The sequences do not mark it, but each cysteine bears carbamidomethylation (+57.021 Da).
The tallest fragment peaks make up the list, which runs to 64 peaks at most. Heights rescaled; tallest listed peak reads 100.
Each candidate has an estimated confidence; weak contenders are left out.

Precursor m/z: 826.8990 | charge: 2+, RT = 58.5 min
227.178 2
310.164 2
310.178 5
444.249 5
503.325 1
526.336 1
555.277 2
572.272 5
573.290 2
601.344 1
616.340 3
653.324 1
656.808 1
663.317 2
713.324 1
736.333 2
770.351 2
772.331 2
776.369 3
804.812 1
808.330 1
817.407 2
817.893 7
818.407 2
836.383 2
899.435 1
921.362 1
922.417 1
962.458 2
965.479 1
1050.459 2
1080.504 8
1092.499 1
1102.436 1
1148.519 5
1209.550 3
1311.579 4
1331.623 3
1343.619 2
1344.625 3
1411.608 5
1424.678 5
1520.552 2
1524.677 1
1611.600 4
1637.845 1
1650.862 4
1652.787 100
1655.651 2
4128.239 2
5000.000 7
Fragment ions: 310.178 -> y2 | 572.272 -> y4 | 836.383 -> y6 | 1080.504 -> y8 | 1209.550 -> y9 | 1411.608 -> y11 | 444.249 -> b4 | 573.290 -> b5 | 817.407 -> b7 | 1343.619 -> b11 | 555.277 -> b5-H2O | 817.893 -> p-H2O++ | 1652.787 -> p
First choice: KISDEPFTYFDYK, probability 99%
Elemental formula: C79H109N15O24
Mass error: +3.9 ppm
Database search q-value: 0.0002
Measured neutral mass: 1651.783 Da

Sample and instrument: The specimen is from Adineta vaga. Sample conditions: material: whole animal soluble protein extract. The enzyme used for digestion was trypsin. MS/MS acquired on timsTOF Pro.